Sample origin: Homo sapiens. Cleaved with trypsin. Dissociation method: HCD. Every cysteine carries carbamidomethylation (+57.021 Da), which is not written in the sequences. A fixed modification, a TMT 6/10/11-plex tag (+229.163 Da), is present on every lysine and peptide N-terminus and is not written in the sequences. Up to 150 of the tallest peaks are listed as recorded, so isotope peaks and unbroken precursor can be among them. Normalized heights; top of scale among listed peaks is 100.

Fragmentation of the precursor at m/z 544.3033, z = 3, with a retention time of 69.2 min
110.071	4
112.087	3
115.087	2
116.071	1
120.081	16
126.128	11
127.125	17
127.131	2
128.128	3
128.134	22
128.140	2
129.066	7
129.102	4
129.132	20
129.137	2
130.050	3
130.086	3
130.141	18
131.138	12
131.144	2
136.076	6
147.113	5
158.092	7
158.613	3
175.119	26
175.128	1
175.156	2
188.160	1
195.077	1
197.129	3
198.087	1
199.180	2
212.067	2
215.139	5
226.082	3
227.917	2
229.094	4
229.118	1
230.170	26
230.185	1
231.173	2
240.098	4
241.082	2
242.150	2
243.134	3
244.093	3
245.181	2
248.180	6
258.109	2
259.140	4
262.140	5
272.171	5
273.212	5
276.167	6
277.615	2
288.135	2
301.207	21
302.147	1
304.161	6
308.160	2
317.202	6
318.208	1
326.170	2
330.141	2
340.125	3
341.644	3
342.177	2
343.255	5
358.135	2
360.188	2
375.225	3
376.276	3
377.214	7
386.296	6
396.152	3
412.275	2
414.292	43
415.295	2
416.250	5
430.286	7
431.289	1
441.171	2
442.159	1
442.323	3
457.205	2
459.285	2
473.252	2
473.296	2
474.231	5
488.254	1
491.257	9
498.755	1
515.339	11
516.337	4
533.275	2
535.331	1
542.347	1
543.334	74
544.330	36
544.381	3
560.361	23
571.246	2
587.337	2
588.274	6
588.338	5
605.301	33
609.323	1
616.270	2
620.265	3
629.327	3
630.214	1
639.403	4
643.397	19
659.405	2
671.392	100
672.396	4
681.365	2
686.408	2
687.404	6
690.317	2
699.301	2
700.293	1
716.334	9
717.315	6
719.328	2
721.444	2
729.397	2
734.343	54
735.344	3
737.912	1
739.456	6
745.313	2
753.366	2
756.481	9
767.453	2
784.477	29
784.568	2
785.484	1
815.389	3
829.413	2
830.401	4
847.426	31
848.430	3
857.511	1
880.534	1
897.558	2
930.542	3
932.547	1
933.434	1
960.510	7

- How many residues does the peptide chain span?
  Number of residues: 12.

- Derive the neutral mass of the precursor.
  It comes to 1629.888 Da, via (m/z − 1.00728) × 3.

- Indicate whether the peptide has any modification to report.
  No, there is none to report.

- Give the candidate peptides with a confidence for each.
  ALEQLLENNTTR, probability 0.99

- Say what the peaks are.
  [(112.09, "R-NH3 immonium"), (126.13, "reporter ion"), (127.13, "reporter ion"), (127.13, "reporter ion"), (128.13, "reporter ion"), (128.13, "reporter ion"), (128.14, "reporter ion"), (129.13, "reporter ion"), (129.14, "reporter ion"), (130.14, "reporter ion"), (131.14, "reporter ion"), (131.14, "reporter ion"), (158.09, "y(1)-NH3"), (175.12, "y(1)"), (215.14, "int(LE-CO)"), (226.08, "int(EN-H2O)"), (229.09, "int(NN)"), (230.17, "intact tag"), (231.17, "intact tag isotope"), (240.10, "int(EQ-H2O)"), (242.15, "int(QL)"), (243.13, "int(LE)"), (244.09, "int(EN)"), (258.11, "int(EQ)"), (259.14, "y(2)-NH3"), (273.21, "a(1)"), (276.17, "y(2)"), (301.21, "b(1)"), (330.14, "int(NNT)"), (340.13, "int(ENN-H2O)"), (358.14, "int(ENN)"), (360.19, "y(3)-NH3"), (377.21, "y(3)"), (386.30, "a(2)"), (414.29, "b(2)"), (415.30, "b(2) isotope"), (473.25, "y(4)-H2O"), (474.23, "y(4)-NH3"), (491.26, "y(4)"), (515.34, "a(3)"), (588.27, "y(5)-NH3"), (605.30, "y(5)"), (643.40, "a(4)"), (671.39, "b(4)"), (672.40, "b(4) isotope"), (716.33, "y(6)-H2O"), (717.32, "y(6)-NH3"), (734.34, "y(6)"), (735.34, "y(6) isotope"), (756.48, "a(5)"), (767.45, "b(5)-NH3"), (784.48, "b(5)"), (785.48, "b(5) isotope"), (829.41, "y(7)-H2O"), (830.40, "y(7)-NH3"), (847.43, "y(7)"), (848.43, "y(7) isotope"), (880.53, "b(6)-NH3"), (897.56, "b(6)"), (960.51, "y(8)")]